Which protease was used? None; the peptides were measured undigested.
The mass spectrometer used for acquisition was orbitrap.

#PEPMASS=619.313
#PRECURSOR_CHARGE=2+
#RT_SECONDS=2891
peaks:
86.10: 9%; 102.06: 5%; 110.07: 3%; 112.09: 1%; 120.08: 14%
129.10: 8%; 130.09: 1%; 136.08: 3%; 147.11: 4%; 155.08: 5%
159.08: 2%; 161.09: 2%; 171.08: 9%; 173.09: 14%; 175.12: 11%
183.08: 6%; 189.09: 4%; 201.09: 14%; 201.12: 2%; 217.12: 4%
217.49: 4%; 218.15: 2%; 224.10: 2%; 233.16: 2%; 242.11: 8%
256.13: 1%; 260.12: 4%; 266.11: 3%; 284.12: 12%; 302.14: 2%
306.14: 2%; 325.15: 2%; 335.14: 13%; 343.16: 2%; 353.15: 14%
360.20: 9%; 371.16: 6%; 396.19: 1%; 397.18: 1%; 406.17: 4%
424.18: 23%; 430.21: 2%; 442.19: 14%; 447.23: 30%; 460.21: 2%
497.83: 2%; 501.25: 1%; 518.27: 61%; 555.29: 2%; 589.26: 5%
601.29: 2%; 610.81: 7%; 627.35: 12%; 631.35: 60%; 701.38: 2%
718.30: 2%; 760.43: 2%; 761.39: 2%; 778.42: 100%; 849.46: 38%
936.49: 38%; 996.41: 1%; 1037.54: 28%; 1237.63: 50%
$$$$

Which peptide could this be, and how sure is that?
EATSAFLASGQR
How sure: 99%

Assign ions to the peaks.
{"y1": 175.12, "y3": 360.20, "y4": 447.23, "y5": 518.27, "y6": 631.35, "y7": 778.42, "y8": 849.46, "y9": 936.49, "y10": 1037.54, "b2": 201.09, "b3": 302.14, "b5": 460.21, "y4-NH3": 430.21, "y5-NH3": 501.25, "y7-NH3": 761.39, "b2-H2O": 183.08, "b3-H2O": 284.12, "b4-H2O": 371.16, "b5-H2O": 442.19, "b6-H2O": 589.26, "a1": 102.06, "a2": 173.09, "parent-NH3^2+": 610.81, "internal SA": 159.08, "internal TS-CO": 161.09, "internal TS-H2O": 171.08, "internal TS": 189.09, "internal ATS-H2O": 242.11, "internal ATS": 260.12, "internal SAF": 306.14, "Imm-L/I": 86.10, "Imm-R-NH3": 112.09, "Imm-F": 120.08}

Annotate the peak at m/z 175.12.
m/z 175.12 = y1; the last residue (R), charge 1+.

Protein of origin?
Telomeric repeat-binding factor 2-interacting protein 1 (TERF2IP, Q9NYB0), residues 344 to 355.

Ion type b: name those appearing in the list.
b2, b3 and b5.

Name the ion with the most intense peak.
The ion at m/z 778.42 is y7, corresponding to the last 7 residues (FLASGQR), charge 1+.